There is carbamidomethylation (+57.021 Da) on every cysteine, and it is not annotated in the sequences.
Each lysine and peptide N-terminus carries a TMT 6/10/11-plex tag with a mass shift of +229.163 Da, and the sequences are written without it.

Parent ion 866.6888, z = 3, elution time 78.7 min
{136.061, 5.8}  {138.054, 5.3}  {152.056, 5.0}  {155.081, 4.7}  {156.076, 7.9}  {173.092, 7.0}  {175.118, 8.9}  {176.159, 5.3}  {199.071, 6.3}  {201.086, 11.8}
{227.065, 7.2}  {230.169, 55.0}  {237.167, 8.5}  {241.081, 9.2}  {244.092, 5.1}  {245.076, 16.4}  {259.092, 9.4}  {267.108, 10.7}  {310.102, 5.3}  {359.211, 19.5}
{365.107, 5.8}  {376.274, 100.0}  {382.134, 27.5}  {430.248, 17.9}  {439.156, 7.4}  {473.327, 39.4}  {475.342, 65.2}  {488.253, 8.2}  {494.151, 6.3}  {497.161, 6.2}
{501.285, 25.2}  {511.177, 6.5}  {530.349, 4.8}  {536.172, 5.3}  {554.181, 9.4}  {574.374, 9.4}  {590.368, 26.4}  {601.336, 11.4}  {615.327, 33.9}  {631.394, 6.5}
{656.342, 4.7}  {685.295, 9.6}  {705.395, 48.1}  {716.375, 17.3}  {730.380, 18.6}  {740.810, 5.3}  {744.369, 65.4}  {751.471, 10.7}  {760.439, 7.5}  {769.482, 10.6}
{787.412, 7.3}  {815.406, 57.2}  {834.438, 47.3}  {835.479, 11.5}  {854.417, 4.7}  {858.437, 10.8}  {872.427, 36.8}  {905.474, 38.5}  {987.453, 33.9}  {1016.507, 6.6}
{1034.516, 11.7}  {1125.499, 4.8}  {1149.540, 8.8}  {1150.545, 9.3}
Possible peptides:
#1 EAANEAGDS[+79.9663]S[+79.9663]QDEAEDDVK - 0.99
Formula: C92[13C]8H160N24[15N]2O50P2 | Calculated mass: 2597.0461 Da | Precursor error: -0.6 ppm | Matched intensity: 70% | Neutral mass: 2597.045 Da | Order not fixed by the main ion series: S9-Q11
Identified fragments: EA-CO internal (173.092); EA internal (201.086); DE-H2O internal (227.065); whole tag (230.169); NE internal (244.092); DE internal (245.076); b1 (359.211); y1 (376.274); b2 (430.248); y2 (475.342); b3 (501.285); y3 (590.368); b4 (615.327); y4 (705.395); a5 (716.375); b5 (744.369); a6 (787.412); b6 (815.406); y5 (834.438); b7-H2O (854.417); b7 (872.427); y6 (905.474); b8 (987.453); y7-H2O (1016.507); y7 (1034.516); y8 (1149.540); y8 13C (1150.545)

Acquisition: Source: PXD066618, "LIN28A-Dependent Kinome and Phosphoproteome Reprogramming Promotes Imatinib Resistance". Sample origin: Homo sapiens. SP3 cleanup, LysC/trypsin digestion, TMT-11plex labelling with pervanadate-treated pTyr booster channel; SH2-superbinder pTyr enrichment then Ti4+-IMAC pSer/pThr enrichment; high-pH reversed-phase fractionation; nanoLC C18 on a Q Exactive Plus in DDA mode. The sample: material: cells; medium: IMDM with GlutaMAX and 10% fetal bovine serum; extract: pSer/pThr phosphopeptides (Ti4+-IMAC). Peptides were produced with trypsin as the protease. Fragmentation: HCD; instrument: Q Exactive Plus.